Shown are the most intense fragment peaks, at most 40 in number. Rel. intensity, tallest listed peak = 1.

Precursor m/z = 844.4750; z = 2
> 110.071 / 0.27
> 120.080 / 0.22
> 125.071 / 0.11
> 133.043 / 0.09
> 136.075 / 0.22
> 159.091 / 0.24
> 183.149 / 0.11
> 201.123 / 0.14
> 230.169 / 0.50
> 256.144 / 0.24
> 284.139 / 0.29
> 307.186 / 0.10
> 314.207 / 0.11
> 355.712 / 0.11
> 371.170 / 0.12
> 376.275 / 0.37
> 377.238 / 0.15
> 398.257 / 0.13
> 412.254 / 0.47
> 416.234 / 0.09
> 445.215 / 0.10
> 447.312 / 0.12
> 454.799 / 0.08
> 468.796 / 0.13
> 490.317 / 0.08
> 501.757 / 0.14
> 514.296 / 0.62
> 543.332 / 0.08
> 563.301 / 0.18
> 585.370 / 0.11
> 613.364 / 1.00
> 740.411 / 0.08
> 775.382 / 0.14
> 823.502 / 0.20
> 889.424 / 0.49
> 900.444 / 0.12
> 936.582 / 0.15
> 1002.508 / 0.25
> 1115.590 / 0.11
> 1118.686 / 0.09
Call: (tmt)-FHVPLLLSPWSY
Certainty: possible, 60%
Close rivals: something else - possible, 40%
Fragment assignments: imm H 110.071 | imm F 120.080 | imm Y 136.075 | imm W 159.091 | internal-LS 201.123 | cleaved tag 230.169 | internal-PW-CO 256.144 | internal-PW 284.139 | internal-LLS 314.207 | internal-SPW 371.170 | b1 377.238 | b6++ 468.796 | b2 514.296 | a3 585.370 | b3 613.364 | b5 823.502 | b6 936.582 | b8-H2O 1118.686

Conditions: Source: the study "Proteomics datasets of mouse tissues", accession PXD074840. Sample organism: Mus musculus. Recorded for this sample: strain: C57BL/6N; sex: male and female mixed in TMT set. Enzymatic digestion was performed using trypsin. Acquired on Orbitrap Exploris 240 with HCD.